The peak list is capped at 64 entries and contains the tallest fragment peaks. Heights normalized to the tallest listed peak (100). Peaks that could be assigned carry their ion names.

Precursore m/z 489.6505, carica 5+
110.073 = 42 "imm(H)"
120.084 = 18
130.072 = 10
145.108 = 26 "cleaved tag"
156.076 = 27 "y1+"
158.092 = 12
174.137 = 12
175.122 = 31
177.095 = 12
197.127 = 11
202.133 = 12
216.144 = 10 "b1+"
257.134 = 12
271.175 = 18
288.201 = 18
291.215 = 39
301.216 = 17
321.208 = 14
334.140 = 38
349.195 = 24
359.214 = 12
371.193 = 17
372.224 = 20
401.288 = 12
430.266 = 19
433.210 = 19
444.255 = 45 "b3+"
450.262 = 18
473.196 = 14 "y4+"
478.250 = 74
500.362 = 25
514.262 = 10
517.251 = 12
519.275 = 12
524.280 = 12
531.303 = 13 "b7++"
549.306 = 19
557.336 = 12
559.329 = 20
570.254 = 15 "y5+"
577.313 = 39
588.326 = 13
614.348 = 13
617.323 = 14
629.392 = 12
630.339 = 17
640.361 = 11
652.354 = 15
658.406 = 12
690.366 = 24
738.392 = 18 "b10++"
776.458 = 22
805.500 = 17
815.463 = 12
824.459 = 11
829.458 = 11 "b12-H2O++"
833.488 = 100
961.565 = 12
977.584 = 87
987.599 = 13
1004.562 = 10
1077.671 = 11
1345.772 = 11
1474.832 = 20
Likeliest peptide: (itraq4)-ALDMDK(itraq4)VREEISAQPDTTH
How sure: 90%
Other contenders: none found
Modifications: an iTRAQ 4-plex tag on the N-terminus and an iTRAQ 4-plex tag on K6 | Molecular formula: C97[13C]6H170N28[15N]2O36S | Theoretical neutral mass: 2443.2257 Da | Error: -3.9 ppm | Share of listed intensity explained: 17% | Bonds covered: 7 of 18 | Source protein: Thioredoxin (AFE_1979, B7JC74) | Species: Acidithiobacillus ferrooxidans | Precursor neutral mass: 2443.216 Da

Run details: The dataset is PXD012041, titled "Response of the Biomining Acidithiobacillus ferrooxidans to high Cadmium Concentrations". Organism of origin: Acidithiobacillus ferrooxidans ATCC 53993. The study asks how the biomining acidophile Acidithiobacillus ferrooxidans ATCC 53993 copes with high cadmium concentrations. Cells grown without cadmium, cells adapted to 100 mM CdSO4 and cells given a 60 min shock in 75 mM CdSO4 were compared by iTRAQ 4-plex quantitative proteomics. The three labelled samples were pooled into one mix, which was injected three times as technical replicates. The sample: strain: ATCC 53993; material: cells; itraq mix: control (114), adapted to 100 mM CdSO4 (115), 60 min shock in 75 mM CdSO4 (116). The enzyme used for digestion was trypsin. Data acquired on TripleTOF 5600.